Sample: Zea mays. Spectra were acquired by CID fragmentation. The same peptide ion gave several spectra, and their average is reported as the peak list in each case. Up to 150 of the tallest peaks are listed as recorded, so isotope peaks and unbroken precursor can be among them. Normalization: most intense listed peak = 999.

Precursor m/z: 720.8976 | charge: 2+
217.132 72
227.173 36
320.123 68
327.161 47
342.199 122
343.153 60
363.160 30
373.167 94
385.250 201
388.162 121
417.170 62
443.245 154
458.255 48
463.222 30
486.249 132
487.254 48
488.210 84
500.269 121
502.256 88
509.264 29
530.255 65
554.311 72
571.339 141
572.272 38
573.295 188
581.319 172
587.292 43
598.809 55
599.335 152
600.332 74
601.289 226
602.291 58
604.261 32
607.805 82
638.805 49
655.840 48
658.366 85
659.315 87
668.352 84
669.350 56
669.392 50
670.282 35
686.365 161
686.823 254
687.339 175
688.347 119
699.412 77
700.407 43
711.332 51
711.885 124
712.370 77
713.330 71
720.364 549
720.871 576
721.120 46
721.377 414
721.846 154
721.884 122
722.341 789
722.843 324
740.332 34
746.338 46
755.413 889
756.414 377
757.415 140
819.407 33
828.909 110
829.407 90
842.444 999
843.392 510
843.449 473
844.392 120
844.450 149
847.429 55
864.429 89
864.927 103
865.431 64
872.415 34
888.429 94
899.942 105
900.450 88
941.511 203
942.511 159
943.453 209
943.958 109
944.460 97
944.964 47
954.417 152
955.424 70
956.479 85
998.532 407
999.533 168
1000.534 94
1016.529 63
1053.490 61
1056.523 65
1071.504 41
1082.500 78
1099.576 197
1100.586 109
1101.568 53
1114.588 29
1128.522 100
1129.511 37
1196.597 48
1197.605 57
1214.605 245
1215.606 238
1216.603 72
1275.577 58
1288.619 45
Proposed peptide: LLN[Deamidated]TGVSPC[Carbamidomethyl]LPLR - 70% or LIN[Deamidated]TGVSPC[Carbamidomethyl]LPLR - 25%
Peak annotations (best match):
  227.173 b2
  342.199 b3
  373.167 internal-N[Deamidated]TGV
  385.250 y3
  443.245 b4
  500.269 b5
  571.339 a6
  581.319 b6-H2O
  598.809 y11-H2O²⁺
  599.335 b6
  600.332 b6 isotope
  607.805 y11²⁺
  655.840 y12-NH3²⁺
  658.366 y5
  668.352 b7-H2O
  669.350 b7-H2O isotope
  686.365 b7
  711.885 p-H2O²⁺
  712.370 p-NH3²⁺
  755.413 y6
  756.414 y6 isotope
  757.415 y6 2nd isotope
  842.444 y7
  843.449 y7 isotope
  844.450 y7 2nd isotope
  941.511 y8
  942.511 y8 isotope
  943.453 b9
  944.460 b9 isotope
  998.532 y9
  999.533 y9 isotope
  1000.534 y9 2nd isotope
  1056.523 b10
  1099.576 y10
  1100.586 y10 isotope
  1196.597 y11-H2O
  1197.605 y11-H2O isotope
  1214.605 y11
  1215.606 y11 isotope
  1216.603 y11 2nd isotope